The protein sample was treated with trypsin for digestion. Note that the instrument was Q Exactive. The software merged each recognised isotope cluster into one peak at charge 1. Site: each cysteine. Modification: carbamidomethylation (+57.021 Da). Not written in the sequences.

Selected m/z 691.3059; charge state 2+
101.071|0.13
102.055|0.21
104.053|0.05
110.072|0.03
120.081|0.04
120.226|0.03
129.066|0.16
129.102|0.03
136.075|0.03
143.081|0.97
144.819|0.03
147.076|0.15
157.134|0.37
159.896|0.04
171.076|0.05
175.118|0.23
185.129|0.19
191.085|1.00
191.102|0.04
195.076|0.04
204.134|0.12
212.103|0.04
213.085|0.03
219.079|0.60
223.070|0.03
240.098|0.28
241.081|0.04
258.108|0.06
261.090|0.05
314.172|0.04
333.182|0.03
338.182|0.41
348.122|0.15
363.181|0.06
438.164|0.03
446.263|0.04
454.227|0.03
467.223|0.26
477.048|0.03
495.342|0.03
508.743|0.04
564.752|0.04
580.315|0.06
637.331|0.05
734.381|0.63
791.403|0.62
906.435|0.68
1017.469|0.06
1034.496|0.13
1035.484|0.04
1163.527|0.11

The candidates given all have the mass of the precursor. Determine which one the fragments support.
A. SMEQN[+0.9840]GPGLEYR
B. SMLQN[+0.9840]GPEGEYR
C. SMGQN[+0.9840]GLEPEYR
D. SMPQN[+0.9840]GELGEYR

Answer: A

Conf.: 99%
Peak labels: immonium Q at 101.071, immonium E at 102.055, immonium M at 104.053, immonium Y at 136.075, y(1) at 175.118, a(2) at 191.085, int(GPG) at 212.103, b(2) at 219.079, int(EQ-H2O) at 240.098, int(EQ) at 258.108, int(ME) at 261.090, y(2) at 338.182, b(3) at 348.122, y(3) at 467.223, y(9)-H2O++ at 508.743, y(4) at 580.315, y(5) at 637.331, y(6) at 734.381, y(7) at 791.403, y(8) at 906.435, y(9)-NH3 at 1017.469, y(9) at 1034.496, y(10) at 1163.527